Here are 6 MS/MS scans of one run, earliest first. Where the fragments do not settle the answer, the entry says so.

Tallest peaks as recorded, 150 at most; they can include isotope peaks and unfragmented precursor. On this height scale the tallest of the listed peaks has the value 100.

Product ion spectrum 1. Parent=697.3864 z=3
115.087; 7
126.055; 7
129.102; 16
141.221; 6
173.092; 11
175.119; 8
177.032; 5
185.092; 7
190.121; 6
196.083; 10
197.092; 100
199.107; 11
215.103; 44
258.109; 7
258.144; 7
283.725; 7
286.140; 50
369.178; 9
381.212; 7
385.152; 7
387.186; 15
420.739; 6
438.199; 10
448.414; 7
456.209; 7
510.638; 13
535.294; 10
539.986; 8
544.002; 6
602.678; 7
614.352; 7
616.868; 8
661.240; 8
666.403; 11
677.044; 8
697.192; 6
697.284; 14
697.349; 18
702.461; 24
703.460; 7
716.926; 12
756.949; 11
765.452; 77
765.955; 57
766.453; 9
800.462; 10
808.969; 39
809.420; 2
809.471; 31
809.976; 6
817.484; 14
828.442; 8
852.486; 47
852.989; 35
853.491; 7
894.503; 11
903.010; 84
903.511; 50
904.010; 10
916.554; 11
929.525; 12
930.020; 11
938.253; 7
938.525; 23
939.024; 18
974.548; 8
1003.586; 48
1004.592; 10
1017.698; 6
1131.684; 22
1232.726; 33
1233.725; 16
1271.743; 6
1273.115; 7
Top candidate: EISGTVN(deam)GVKITFIDTPGLK
Confidence in the match: 45%
Neutral mass: 2089.137 Da
Explained peaks:
y1-H2O	129.102
b4-H2O	369.178
b4	387.186
y11++	616.868
y12++	666.403
y16++	852.486
y16++ isotope	852.989
y16++ 2nd isotope	853.491
y11	1232.726
y11 isotope	1233.725

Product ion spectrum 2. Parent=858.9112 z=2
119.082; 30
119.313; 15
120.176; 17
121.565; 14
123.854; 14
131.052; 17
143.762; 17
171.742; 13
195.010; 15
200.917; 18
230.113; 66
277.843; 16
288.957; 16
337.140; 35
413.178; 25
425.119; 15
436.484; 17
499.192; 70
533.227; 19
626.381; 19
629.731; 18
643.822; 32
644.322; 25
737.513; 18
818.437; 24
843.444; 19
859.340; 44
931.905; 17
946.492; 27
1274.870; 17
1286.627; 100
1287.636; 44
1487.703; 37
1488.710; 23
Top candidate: TQSNPNEQSVELNRT
Confidence in the match: 90%
Modified residues: none; Bonds covered: 4 of 14; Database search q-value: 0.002; Organism: Arabidopsis thaliana; Neutral mass: 1715.808 Da
Explained peaks:
b2	230.113
b4-H2O	413.178
y11++	643.822
y11++ isotope	644.322
y7	818.437
y8	946.492
y11	1286.627
y11 isotope	1287.636
y13	1487.703
y13 isotope	1488.710

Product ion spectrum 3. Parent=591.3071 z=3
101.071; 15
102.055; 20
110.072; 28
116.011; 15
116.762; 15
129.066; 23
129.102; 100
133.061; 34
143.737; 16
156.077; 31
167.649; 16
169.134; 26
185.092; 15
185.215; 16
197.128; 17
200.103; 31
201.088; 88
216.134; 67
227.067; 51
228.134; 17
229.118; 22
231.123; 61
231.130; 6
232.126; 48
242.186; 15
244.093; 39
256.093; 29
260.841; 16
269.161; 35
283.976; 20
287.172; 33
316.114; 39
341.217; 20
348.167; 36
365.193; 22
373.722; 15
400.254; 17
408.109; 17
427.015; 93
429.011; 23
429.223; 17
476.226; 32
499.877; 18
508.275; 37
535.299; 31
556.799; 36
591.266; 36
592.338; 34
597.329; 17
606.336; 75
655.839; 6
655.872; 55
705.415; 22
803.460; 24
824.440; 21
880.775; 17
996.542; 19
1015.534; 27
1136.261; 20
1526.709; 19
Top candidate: SKALSTSKPDPVVEDQA
Confidence in the match: 99%
Modified residues: none; Bonds covered: 8 of 16; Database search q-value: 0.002; Neutral mass: 1770.899 Da
Explained peaks:
immonium Q	101.071
immonium E	102.055
y2-H2O	200.103
y2-NH3	201.088
b2	216.134
b3-H2O	269.161
b3	287.172
y3-NH3	316.114
b4	400.254
b10++	508.275
b11++	556.799
b12-H2O++	597.329
b12++	606.336
b13++	655.872
b8	803.460
b10	1015.534

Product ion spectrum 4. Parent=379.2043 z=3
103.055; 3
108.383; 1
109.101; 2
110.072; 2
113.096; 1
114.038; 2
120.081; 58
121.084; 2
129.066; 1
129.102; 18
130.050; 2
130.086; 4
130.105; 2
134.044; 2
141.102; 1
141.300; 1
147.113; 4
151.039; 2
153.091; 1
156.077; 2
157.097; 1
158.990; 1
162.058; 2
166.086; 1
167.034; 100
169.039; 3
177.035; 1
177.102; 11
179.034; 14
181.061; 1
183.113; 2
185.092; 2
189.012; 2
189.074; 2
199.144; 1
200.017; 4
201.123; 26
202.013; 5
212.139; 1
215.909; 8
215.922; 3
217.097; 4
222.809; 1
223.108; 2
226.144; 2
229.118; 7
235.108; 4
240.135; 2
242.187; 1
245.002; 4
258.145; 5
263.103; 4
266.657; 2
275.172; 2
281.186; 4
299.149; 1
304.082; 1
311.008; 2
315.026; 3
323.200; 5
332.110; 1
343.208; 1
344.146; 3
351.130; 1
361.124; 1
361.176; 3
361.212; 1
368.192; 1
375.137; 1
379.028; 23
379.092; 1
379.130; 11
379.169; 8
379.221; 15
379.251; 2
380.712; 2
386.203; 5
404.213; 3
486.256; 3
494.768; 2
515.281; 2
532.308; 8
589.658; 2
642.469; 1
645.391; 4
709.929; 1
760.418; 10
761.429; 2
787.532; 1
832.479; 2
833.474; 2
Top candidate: FDIDIKEQK
Confidence in the match: 99%
Modified residues: none; Bonds covered: 8 of 8; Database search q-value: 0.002; Neutral mass: 1134.591 Da
Explained peaks:
immonium F	120.081
immonium F isotope	121.084
y1-H2O	129.102
y1-NH3	130.086
y1-H2O isotope	130.105
y1	147.113
a2	235.108
y2-NH3	258.145
b2	263.103
y4++	266.657
y2	275.172
y5++	323.200
int(DID)	344.146
y3-H2O	386.203
y3	404.213
y8-NH3++	486.256
y8++	494.768
y4-NH3	515.281
y4	532.308
y5	645.391
y6	760.418

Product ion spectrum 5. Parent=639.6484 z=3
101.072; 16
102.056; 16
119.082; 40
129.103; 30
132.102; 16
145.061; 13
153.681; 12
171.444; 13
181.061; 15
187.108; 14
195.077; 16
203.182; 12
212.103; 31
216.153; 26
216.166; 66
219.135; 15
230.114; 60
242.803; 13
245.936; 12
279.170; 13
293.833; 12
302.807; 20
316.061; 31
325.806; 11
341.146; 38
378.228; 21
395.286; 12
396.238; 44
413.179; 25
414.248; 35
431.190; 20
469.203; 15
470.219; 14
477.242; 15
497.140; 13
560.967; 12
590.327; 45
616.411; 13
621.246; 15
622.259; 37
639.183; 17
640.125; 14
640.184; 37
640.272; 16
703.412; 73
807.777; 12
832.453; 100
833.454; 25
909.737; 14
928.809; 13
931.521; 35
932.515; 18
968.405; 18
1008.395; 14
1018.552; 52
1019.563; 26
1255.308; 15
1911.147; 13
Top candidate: TQSNPNEQSVELNRTSL
Confidence in the match: 99%
Modified residues: none; Bonds covered: 9 of 16; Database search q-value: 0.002; Organism: Arabidopsis thaliana; Neutral mass: 1915.923 Da
Explained peaks:
immonium Q	101.072
immonium E	102.056
y1	132.102
b2-H2O	212.103
y2	219.135
b2	230.114
int(PNE)	341.146
b4-H2O	413.179
b4	431.190
int(PNEQ)	469.203
y5	590.327
y6	703.412
y7	832.453
y7 isotope	833.454
y8	931.521
b9-H2O	968.405
y9	1018.552
y9 isotope	1019.563

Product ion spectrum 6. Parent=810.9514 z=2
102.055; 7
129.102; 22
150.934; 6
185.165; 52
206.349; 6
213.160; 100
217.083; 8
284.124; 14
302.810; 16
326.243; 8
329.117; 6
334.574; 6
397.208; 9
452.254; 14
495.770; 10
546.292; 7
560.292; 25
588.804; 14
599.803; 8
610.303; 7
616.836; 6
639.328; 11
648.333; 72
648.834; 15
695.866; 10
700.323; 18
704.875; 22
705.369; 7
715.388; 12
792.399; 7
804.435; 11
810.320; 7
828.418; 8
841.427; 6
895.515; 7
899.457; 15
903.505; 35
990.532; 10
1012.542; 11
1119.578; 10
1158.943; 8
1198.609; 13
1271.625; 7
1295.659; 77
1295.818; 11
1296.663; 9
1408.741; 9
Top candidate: LVLPGELAKHAVSEGT
Confidence in the match: 90%
Modified residues: none; Bonds covered: 7 of 15; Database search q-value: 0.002; Neutral mass: 1619.888 Da
Explained peaks:
y1-H2O	102.055
a2	185.165
b2	213.160
int(SE)	217.083
int(PGE)	284.124
b3	326.243
int(LPGE)	397.208
y12++	599.803
y13-H2O++	639.328
y13++	648.333
y13++ isotope	648.834
y14-H2O++	695.866
y7	700.323
y14++	704.875
y8	828.418
y9	899.457
y10	1012.542
y12	1198.609
y13	1295.659
y13 isotope	1296.663
y14	1408.741

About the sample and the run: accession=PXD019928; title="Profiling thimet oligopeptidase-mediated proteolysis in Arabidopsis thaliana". The material is from Arabidopsis thaliana. Recorded for this sample: strain: Col-0; material: leaf (rosette); time: 6 weeks; extract: TCA/acetone extract, SCX peptide enrichment. The digesting enzyme was trypsin. Instrument: Q Exactive HF-X.